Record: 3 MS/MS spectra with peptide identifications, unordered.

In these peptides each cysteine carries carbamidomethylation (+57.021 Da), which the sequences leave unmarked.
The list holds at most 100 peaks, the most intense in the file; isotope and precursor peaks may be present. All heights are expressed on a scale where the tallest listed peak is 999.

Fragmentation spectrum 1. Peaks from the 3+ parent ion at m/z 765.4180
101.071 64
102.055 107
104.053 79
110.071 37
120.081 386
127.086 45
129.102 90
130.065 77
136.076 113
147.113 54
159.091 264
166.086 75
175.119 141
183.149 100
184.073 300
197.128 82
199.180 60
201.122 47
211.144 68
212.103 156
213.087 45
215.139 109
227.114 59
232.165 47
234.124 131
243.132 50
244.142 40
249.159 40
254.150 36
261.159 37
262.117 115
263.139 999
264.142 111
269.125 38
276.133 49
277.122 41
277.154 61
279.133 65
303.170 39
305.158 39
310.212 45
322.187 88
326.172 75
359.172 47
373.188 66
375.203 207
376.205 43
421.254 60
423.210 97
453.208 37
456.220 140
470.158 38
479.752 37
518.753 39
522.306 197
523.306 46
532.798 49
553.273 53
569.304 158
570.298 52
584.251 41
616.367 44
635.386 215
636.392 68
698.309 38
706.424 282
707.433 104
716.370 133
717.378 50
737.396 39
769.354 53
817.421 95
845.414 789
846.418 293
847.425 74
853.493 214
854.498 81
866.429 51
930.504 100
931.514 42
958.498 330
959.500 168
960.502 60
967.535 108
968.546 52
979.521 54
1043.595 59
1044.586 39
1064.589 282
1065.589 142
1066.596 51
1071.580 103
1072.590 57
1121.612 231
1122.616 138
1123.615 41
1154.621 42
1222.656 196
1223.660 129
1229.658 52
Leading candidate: SRPDLFEILTGPNFALTVFR isolated at M+1 (0.99)
Cleavages seen: 17 of 19
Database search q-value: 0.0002
Protein: Aromatic-L-amino-acid decarboxylase (NCU08275, Q7S8J2)
Observed mass: 2293.232 Da (M+1 peak)
Order not shown by the fragments: S1-R2, P3-D4
Identified fragments:
ion	m/z
y1	175.119
y2	322.187
y3	421.254
y4	522.306
y5	635.386
y6	706.424
y7	853.493
y8	967.535
y9	1064.589
y9++	532.798
y10	1121.612
y11	1222.656
b2	244.142
b4	456.220
b5	569.304
b6	716.370
b7	845.414
b7++	423.210
b8	958.498
b8++	479.752
b9	1071.580
b11	1229.658
y2-NH3	305.158
b2-NH3	227.114
b10-H2O	1154.621
a7	817.421
a8	930.504
int(LT-H2O)	197.128
int(TV)	201.122
int(PN)	212.103
int(PD)	213.087
int(LT)	215.139
int(NF-CO)	234.124
int(EI)	243.132
int(LF)	261.159
int(NF)	262.117
int(GPN)	269.125
int(PDL)	326.172
int(PNF)	359.172
E immonium	102.055
F immonium	120.081
y4 M+1	523.306
y5 M+1	636.392
y6 M+1	707.433
b6 M+1	717.378
b7 M+1	846.418
b7 M+2	847.425
y7 M+1	854.498
a8 M+1	931.514
b8 M+1	959.500
b8 M+2	960.502
y8 M+1	968.546
y9 M+1	1065.589
y9 M+2	1066.596
b9 M+1	1072.590
y10 M+1	1122.616
y10 M+2	1123.615
y11 M+1	1223.660

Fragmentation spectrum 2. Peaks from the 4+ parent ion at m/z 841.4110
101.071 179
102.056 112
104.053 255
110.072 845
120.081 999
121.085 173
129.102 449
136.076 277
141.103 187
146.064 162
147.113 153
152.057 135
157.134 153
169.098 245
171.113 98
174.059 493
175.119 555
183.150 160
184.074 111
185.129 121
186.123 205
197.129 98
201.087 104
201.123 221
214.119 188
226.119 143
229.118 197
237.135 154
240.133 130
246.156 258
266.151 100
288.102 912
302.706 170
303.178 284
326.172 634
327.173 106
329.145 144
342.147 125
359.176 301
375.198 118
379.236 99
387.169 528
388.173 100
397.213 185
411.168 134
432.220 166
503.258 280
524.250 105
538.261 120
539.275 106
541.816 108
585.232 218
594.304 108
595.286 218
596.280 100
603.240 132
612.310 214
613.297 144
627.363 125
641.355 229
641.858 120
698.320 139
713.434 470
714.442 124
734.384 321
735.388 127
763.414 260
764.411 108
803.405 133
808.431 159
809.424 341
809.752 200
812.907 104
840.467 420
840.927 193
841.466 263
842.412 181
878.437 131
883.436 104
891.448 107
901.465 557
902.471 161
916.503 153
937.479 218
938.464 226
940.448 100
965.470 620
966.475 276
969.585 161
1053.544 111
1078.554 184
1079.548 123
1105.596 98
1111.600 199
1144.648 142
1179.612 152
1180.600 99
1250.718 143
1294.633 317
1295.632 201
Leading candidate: QQNGIAPLDLAAGSFGVSQDLQHLS[Phospho]PVYEAR isolated at M+1 (0.90)
Cleavages seen: 7 of 30
Protein: polynucleotide adenylyltransferase (NCU00538, Q7SDK6)
Observed mass: 3361.615 Da (M+1 peak)
Order not shown by the fragments: Q1-A6, P7-D9, L10-S25, P26-V27
Identified fragments:
ion	m/z
y1	175.119
y2	246.156
y3	375.198
y4	538.261
y6	734.384
b6	612.310
b9	937.479
y7-H3PO4	803.405
y9-H3PO4	1053.544
y14-H3PO4++	812.907
b5-NH3	524.250
b6-H2O	594.304
b6-NH3	595.286
a1	101.071
int(PLD)	326.172
E immonium	102.056
H immonium	110.072
F immonium	120.081
Y immonium	136.076
F immonium M+1	121.085
int(PLD) M+1	327.173
y6 M+1	735.388

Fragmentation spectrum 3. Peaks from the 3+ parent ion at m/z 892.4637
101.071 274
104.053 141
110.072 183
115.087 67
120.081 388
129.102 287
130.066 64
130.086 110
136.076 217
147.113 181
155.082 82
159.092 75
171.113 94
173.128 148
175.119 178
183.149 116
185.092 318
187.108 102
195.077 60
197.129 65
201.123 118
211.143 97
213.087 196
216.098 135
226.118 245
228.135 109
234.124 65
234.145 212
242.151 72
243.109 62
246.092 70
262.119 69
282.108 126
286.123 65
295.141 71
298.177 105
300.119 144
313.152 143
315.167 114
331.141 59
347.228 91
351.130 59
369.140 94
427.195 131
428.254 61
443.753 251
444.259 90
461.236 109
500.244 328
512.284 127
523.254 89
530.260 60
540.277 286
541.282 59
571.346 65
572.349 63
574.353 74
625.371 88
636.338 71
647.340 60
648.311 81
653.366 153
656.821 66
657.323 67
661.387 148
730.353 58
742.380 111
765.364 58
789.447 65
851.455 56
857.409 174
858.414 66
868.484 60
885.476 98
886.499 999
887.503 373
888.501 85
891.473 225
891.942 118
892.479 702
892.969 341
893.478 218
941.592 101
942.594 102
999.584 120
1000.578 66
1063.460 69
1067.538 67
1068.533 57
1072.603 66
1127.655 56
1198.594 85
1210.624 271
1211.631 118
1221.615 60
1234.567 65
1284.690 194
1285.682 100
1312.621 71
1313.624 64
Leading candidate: DPSSSNLRPIMNFSQLPQSNLISK isolated at M+2 (0.98)
Cleavages seen: 15 of 23
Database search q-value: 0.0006
Protein: ATP-dependent RNA helicase dbp-3 (dbp-3, Q7S5R1)
Observed mass: 2674.369 Da (M+2 peak)
Order not shown by the fragments: D1-P2, S4-R8, P9-I10, S14-Q15, N20-L21
Identified fragments:
ion	m/z
y1	147.113
y2	234.145
y3	347.228
y5	574.353
y6	661.387
y7	789.447
y8	886.499
y8++	443.753
y9	999.584
b2	213.087
b3	300.119
b8	857.409
b10	1067.538
b11	1198.594
b12	1312.621
b12++	656.821
b13++	730.353
y1-H2O	129.102
y1-NH3	130.086
y8-H2O	868.484
y15-H2O++	851.455
b2-H2O	195.077
b3-H2O	282.108
b4-H2O	369.140
b12-NH3++	648.311
b14-NH3++	765.364
a2	185.092
int(IS-CO)	173.128
int(PI-CO)	183.149
int(IS)	201.123
int(PI)	211.143
int(SQ)	216.098
int(PQ)	226.118
int(NL)	228.135
int(NF-CO)	234.124
int(QL)	242.151
int(MN)	246.092
int(NF)	262.119
int(PQS-H2O)	295.141
int(PQS)	313.152
int(SNL)	315.167
int(PQSN)	427.195
int(PQSNL)	540.277
int(PQSNLI)	653.366
Q immonium	101.071
M immonium	104.053
F immonium	120.081
y8++ M+1	444.259
int(PQSNL) M+1	541.282
b12++ M+1	657.323
b8 M+1	858.414
y8 M+1	887.503
y8 M+2	888.501
b10 M+1	1068.533
b12 M+1	1313.624

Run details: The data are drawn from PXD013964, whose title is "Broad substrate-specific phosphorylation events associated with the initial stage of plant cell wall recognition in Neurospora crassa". The sample was obtained from Neurospora crassa. Mycelia lysed, reduced, alkylated, trypsin digested, C18 desalted; 200 µg peptides enriched for phosphopeptides by Fe3+-NTA IMAC; label-free LC-MS/MS on Q Exactive (HF) for global and phospho-proteome. Digestion of the proteins employed trypsin.